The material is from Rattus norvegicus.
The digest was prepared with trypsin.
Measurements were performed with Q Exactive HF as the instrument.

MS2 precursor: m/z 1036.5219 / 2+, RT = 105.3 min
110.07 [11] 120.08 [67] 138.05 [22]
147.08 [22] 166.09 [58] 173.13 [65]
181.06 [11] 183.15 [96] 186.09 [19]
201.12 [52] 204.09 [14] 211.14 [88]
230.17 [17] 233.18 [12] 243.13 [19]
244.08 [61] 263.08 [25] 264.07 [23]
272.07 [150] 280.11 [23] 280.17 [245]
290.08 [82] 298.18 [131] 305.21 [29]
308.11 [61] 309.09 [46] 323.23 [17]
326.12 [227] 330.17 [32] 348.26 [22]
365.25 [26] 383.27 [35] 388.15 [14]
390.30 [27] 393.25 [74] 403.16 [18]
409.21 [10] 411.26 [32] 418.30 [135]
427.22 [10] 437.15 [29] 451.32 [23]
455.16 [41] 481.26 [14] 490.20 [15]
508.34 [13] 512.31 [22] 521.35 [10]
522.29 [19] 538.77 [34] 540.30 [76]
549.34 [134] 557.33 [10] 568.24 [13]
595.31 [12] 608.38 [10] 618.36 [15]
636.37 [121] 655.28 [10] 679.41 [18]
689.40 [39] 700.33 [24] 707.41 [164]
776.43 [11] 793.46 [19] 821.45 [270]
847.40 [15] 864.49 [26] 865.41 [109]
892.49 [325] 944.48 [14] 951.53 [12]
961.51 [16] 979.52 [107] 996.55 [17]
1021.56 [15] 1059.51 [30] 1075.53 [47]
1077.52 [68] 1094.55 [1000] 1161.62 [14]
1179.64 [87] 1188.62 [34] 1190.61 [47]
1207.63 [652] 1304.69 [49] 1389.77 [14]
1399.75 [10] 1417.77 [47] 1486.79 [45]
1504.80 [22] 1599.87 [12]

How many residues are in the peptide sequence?
Its length is 16 residues.

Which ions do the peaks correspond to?
imm F 120.08 | y1+ 166.09 | int LS-CO 173.13 | int LP-CO 183.15 | int AN 186.09 | int LS 201.12 | int LP 211.14 | int IE 243.13 | int EC[+57.0215]-H2O 272.07 | int PLS-H2O 280.17 | int EC[+57.0215] 290.08 | int PLS 298.18 | cleaved tag 305.21 | y2-H2O+ 308.11 | y2+ 326.12 | int SIE 330.17 | int NASD 388.15 | a1+ 390.30 | int IEC[+57.0215] 403.16 | int LPLS 411.26 | b1+ 418.30 | y3-H2O+ 437.15 | y3+ 455.16 | int SIEC[+57.0215] 490.20 | a2+ 521.35 | int PLSIE 540.30 | b2+ 549.34 | y4+ 568.24 | a3+ 608.38 | b3-H2O+ 618.36 | b3+ 636.37 | y5+ 655.28 | a4+ 679.41 | b4-H2O+ 689.40 | int PLSIEC[+57.0215] 700.33 | b4+ 707.41 | a5+ 793.46 | b5+ 821.45 | y7-H2O+ 847.40 | a6+ 864.49 | y7+ 865.41 | b6+ 892.49 | a7+ 951.53 | b7-H2O+ 961.51 | b7+ 979.52 | b8-NH3+ 1077.52 | b8+ 1094.55 | a9+ 1179.64 | b9-NH3+ 1190.61 | b9+ 1207.63 | b10+ 1304.69 | a11+ 1389.77 | b11-H2O+ 1399.75 | b11+ 1417.77 | b12-H2O+ 1486.79 | b12+ 1504.80 | b13-H2O+ 1599.87

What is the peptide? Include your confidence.
[+304.2071]-LMSANASDLPLSIEC[+57.0215]F
Confidence in the match: secure
Other candidates: none

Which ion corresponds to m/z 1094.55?
The ion observed at m/z 1094.55 is b8+. It represents the first 8 residues (LMSANASD), charge 1+.

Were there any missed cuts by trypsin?
Count: 0.

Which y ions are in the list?
y1, y2, y3, y4, y5 and y7.